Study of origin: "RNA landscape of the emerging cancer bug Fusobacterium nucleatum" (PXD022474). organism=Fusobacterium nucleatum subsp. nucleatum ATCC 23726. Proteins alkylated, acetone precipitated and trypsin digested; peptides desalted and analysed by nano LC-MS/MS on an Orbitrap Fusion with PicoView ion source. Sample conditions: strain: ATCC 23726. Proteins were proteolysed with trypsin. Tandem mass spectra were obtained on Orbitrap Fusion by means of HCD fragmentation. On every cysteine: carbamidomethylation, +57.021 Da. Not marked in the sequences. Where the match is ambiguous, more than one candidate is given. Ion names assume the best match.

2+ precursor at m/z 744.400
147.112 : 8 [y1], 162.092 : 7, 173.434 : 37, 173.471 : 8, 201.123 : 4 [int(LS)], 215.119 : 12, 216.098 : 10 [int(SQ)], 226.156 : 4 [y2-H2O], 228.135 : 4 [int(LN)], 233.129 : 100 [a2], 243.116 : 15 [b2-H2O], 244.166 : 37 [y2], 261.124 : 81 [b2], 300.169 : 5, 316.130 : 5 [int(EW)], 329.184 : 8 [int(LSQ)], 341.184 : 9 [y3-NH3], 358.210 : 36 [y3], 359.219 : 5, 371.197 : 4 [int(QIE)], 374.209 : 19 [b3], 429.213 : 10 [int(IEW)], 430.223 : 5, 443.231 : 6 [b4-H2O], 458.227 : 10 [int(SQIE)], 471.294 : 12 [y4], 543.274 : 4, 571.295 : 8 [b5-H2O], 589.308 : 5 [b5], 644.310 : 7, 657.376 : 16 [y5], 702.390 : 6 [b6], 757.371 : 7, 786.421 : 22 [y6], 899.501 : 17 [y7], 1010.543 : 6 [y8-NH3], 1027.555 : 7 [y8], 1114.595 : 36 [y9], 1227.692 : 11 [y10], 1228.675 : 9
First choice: [Acetyl]-AFLSQIEWLNPK (probable)
Mods: acetylation on the N-terminus | Matched intensity: 83% | Bonds covered: 10 of 11 | Taxon: Fusobacterium nucleatum | Measured neutral mass: 1486.785 Da | Residues the ladder does not order: A1-F2